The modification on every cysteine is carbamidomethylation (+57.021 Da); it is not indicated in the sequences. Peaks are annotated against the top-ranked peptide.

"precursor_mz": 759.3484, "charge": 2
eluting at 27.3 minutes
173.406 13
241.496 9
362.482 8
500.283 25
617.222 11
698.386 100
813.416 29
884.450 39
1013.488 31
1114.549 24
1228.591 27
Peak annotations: 500.283 [y4], 698.386 [y6], 813.416 [y7], 884.450 [y8], 1013.488 [y9], 1114.549 [y10], 1228.591 [y11], 617.222 [b6-NH3]
Top hit: ASMNTEADPTPLDR (99%)
Mods: none
Calculated monoisotopic mass: 1516.6828 Da
Precursor mass error: -0.3 ppm
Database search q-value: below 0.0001
Protein: Uncharacterized protein (FEAC_22270, A0A0D8FRX5)

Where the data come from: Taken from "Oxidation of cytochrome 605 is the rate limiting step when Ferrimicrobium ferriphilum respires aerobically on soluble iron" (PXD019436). The sample analysed here came from Ferrimicrobium acidiphilum DSM 19497. Cells lysed in 1% SDS with sonication, reduced with TCEP, alkylated with iodoacetamide, chloroform-methanol precipitated, trypsin digested, SepPak cleaned, basic reverse phase fractionated into 12 fractions; nano C18 LC on Orbitrap Fusion, DDA HCD. Sample details: strain: DSM 19497; material: cells. Proteins were digested with trypsin. Mass spectrometer Orbitrap Fusion, fragmentation HCD.